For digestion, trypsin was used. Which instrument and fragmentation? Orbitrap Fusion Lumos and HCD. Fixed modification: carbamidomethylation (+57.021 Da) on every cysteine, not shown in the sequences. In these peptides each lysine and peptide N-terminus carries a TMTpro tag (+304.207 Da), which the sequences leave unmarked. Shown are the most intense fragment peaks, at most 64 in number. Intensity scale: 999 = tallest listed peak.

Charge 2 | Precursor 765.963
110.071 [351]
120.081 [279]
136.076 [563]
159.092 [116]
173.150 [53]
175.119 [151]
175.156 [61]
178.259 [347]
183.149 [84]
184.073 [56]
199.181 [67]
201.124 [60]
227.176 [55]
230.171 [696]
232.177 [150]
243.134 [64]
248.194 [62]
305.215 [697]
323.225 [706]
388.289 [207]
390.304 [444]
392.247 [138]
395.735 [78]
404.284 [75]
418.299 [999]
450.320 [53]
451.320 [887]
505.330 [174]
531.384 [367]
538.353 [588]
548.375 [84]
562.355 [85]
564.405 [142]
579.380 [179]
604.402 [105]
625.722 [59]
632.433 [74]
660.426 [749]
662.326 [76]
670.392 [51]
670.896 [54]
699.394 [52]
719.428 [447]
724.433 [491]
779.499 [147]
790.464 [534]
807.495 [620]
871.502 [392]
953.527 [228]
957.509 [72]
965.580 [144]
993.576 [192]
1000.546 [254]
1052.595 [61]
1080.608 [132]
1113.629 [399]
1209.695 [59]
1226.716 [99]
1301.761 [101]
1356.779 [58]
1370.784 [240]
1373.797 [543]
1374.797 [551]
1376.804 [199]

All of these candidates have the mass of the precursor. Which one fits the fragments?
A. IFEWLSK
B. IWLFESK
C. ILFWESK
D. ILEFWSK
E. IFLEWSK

ILEFWSK, choice D.

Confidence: very strong, 99%
Labelled peaks: 451.320 = y1 | 538.353 = y2 | 724.433 = y3 | 871.502 = y4 | 1000.546 = y5 | 1113.629 = y6 | 418.299 = b1 | 531.384 = b2 | 660.426 = b3 | 807.495 = b4 | 993.576 = b5 | 1080.608 = b6 | 390.304 = a1 | 632.433 = a3 | 779.499 = a4 | 965.580 = a5 | 243.134 = internal-LE | 120.081 = imm F | 159.092 = imm W | 305.215 = tag ion